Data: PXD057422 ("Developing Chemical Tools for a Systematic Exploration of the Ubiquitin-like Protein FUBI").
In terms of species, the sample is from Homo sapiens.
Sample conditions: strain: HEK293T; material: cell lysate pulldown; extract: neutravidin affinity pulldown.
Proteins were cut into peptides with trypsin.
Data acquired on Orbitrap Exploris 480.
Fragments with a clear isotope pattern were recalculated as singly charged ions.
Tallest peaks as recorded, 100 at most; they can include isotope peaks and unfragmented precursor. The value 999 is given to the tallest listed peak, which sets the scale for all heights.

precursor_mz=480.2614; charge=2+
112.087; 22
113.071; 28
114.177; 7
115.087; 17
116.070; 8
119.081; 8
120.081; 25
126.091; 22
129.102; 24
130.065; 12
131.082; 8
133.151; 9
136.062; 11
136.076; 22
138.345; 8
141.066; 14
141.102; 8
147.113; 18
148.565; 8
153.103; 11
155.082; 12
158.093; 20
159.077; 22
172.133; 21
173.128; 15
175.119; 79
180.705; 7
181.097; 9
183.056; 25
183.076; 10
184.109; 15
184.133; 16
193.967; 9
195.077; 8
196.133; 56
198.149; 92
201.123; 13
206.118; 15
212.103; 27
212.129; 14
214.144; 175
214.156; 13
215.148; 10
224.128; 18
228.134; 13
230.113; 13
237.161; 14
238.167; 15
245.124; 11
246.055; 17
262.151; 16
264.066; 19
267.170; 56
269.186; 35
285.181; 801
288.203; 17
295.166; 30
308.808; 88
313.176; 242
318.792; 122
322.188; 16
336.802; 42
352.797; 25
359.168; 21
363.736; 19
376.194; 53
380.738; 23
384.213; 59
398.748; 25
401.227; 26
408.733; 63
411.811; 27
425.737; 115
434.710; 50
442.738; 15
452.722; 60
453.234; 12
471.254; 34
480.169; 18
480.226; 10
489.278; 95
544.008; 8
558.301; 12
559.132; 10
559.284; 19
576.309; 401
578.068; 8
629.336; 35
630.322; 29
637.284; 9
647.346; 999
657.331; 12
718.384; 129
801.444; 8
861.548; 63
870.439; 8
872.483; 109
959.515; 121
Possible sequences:
- KPSASASSPK - 55%
Observed mass: 958.508 Da
Peaks accounted for:
y(1) 147.113
y(5) 489.278
y(6)-H2O 558.301
y(6)-NH3 559.284
y(6) 576.309
b(7) 629.336
y(7)-NH3 630.322
y(7) 647.346